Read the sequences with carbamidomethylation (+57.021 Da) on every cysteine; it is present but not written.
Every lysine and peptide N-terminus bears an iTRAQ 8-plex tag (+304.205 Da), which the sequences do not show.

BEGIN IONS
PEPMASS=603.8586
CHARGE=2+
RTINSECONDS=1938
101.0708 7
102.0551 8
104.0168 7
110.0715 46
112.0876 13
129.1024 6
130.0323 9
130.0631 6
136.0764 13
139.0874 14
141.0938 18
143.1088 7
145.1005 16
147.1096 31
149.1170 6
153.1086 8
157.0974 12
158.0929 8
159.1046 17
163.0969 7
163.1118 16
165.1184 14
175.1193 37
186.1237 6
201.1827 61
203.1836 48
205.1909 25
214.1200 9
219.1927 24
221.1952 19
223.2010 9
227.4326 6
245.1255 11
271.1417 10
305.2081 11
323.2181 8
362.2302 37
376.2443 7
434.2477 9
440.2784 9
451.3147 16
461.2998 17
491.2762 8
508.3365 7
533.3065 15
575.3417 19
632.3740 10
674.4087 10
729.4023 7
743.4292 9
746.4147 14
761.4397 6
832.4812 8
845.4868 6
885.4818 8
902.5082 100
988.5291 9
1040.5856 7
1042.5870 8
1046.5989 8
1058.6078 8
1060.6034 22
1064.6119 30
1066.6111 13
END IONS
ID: GVNVSALSR
Reliability: 99%
PTMs: only the fixed ones
Chemical formula: C44[13C]7H91N16[15N]O16
Mass error: -0.7 ppm
Matched intensity: 23%
Bonds covered: 7 of 8
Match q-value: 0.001
From protein: V-type proton ATPase catalytic subunit A (ATP6V1A, A0A452FE38)
Position in protein: 122-130
Organism: Capra hircus
Measured neutral mass: 1205.703 Da
Stretches of unproven order: L7-S8
Fragment matches: 112.0876 (Imm-R-17), 158.0929 (y1-17), 175.1193 (y1), 245.1255 (y2-17), 362.2302 (b1), 461.2998 (b2), 533.3065 (y5), 575.3417 (b3), 632.3740 (y6), 674.4087 (b4), 729.4023 (y7-17), 743.4292 (b5-18), 746.4147 (y7), 761.4397 (b5), 832.4812 (b6), 845.4868 (y8)

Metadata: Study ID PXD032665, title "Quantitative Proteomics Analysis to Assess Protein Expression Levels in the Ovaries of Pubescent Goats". Taxon: Capra hircus. Conditions of this sample: strain: Anhui white goat; material: ovary; itraq mix: prepubertal and pubertal ovaries. The sample was digested using trypsin. Spectrometer: Q Exactive HF.